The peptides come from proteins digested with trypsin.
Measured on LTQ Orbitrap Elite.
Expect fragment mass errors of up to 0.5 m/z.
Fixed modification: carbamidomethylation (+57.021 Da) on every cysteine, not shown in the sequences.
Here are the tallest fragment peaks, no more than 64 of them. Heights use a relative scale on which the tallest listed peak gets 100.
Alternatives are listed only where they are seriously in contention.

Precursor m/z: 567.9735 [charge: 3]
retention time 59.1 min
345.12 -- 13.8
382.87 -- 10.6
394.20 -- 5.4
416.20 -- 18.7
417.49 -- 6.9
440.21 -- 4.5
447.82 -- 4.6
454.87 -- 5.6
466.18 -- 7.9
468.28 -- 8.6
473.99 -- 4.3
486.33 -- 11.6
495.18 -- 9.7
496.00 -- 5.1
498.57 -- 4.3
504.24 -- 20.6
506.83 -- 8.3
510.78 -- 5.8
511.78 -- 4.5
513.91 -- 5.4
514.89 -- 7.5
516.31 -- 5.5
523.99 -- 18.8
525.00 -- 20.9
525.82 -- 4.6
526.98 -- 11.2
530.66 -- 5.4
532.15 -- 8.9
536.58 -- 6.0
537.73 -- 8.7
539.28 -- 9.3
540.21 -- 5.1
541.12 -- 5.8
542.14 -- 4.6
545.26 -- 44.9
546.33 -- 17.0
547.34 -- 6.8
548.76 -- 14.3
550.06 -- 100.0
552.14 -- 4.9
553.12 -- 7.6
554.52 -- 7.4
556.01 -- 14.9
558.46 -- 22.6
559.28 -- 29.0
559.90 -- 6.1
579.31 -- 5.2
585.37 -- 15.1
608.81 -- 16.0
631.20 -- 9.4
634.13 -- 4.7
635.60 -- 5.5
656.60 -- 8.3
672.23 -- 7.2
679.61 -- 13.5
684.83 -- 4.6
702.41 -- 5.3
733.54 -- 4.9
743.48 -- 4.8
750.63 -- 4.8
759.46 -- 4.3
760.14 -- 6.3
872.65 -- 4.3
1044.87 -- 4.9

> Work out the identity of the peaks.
{"345.12": "y3+", "416.20": "y4+", "545.26": "y5+", "523.99": "y10++", "559.28": "y11++", "608.81": "y12++", "759.46": "y15++", "486.33": "b5+", "585.37": "b6+", "579.31": "b12++", "679.61": "b14++", "468.28": "b5-H2O+", "546.33": "y5+ iso1"}

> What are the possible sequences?
AITTVVADTGDIEAVAR (99%)

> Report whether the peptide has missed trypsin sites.
No, none.

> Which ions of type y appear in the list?
y3, y4, y5, y10, y11, y12 and y15.